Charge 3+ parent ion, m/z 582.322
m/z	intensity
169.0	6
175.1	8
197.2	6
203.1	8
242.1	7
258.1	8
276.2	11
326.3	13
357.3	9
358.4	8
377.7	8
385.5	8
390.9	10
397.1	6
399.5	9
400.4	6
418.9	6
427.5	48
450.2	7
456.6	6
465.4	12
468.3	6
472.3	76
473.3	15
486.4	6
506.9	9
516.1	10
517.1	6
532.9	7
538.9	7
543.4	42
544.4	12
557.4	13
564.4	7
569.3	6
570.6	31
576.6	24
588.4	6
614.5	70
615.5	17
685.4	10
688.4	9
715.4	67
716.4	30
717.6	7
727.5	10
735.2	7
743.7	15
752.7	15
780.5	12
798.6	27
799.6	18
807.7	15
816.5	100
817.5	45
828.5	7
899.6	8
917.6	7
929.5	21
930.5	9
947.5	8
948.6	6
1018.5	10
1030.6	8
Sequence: IKDKLEAMTTAAPVEK
Confidence: 0.99
Modified residues: none | Theoretical neutral mass: 1743.9441 Da | Explained intensity: 66% | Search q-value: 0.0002 | Precursor neutral mass: 1743.944 Da
Peak assignments: b2 at 242.1, y2-H2O at 258.1, y2 at 276.2, b3 at 357.3, b8++ or y9-H2O++ at 465.4, b4-NH3 at 468.3, y4 at 472.3, y4 isotope at 473.3, b9-H2O++ at 506.9, b9++ at 516.1, y5 at 543.4, y5 isotope at 544.4, b10-H2O++ at 557.4, precursor-H2O+++ at 576.6, y6 at 614.5, y6 isotope at 615.5, y7 at 715.4, y7 isotope at 716.4, b6 at 727.5, y14-H2O++ at 743.7, y14++ at 752.7, b7-H2O at 780.5, b7 at 798.6, y15-H2O++ at 807.7, y8 or y15++ at 816.5, b8 at 929.5, b8 isotope at 930.5, y9 at 947.5, y9 isotope at 948.6, y10 at 1018.5, b9 at 1030.6

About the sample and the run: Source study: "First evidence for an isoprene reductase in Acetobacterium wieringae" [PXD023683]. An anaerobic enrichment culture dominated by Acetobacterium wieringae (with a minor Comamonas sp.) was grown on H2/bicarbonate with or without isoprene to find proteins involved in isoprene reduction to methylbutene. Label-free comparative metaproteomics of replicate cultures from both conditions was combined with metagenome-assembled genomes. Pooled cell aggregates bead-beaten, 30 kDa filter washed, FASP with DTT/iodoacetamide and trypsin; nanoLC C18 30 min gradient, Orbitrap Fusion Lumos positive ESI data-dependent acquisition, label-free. Recorded for this sample: organism: enrichment culture (Acetobacterium wieringae and Comamonas sp.); material: cells; medium: H2/bicarbonate minimal medium; treatment: isoprene; time: 10 days. The sample was digested using trypsin. Instrument and fragmentation method: Orbitrap Fusion Lumos, HCD. Low-resolution MS/MS; allow 0.5 m/z on fragment masses.